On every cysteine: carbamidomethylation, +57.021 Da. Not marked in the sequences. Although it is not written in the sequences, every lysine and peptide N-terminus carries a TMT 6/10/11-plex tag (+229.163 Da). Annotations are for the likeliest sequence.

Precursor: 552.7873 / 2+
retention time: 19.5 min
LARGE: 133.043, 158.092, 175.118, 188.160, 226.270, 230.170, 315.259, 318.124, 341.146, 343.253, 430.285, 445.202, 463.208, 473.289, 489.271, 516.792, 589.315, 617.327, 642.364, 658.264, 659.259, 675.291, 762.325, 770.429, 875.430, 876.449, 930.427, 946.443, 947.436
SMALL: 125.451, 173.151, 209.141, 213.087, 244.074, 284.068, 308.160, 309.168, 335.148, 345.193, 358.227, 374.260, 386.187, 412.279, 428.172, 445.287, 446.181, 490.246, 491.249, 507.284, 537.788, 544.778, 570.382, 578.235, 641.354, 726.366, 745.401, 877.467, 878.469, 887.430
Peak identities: 133.043 is Imm-C(cam) | 158.092 is y1-NH3 | 175.118 is y1 | 213.087 is internal PD | 230.170 is whole tag | 315.259 is a1 | 318.124 is y2-NH3 | 335.148 is y2 | 341.146 is internal PDQ | 343.253 is b1 | 412.279 is b2-H2O | 430.285 is b2 | 446.181 is y3-NH3 | 463.208 is y3 | 578.235 is y4 | 642.364 is b4 | 658.264 is y5-NH3 | 675.291 is y5 | 762.325 is y6 | 770.429 is b5
Likeliest peptide: LSPDQCR
Confidence: secure, 99%
Mods: only the fixed ones | Error: +0.4 ppm | Bonds covered: 6 of 6 | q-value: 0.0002 | Protein: Acylamino-acid-releasing enzyme (APEH, P13798) | Location: 307-313 | Precursor neutral mass: 1103.560 Da

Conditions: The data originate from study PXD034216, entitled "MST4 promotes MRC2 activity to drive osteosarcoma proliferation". The specimen is from Homo sapiens. Recorded for this sample: strain: SaOS-2; material: osteosarcoma cells; tmt mix: MST4 overexpression and empty vector control, three replicates each. Proteins were subjected to digestion with trypsin. Acquisition: HCD on Orbitrap Fusion.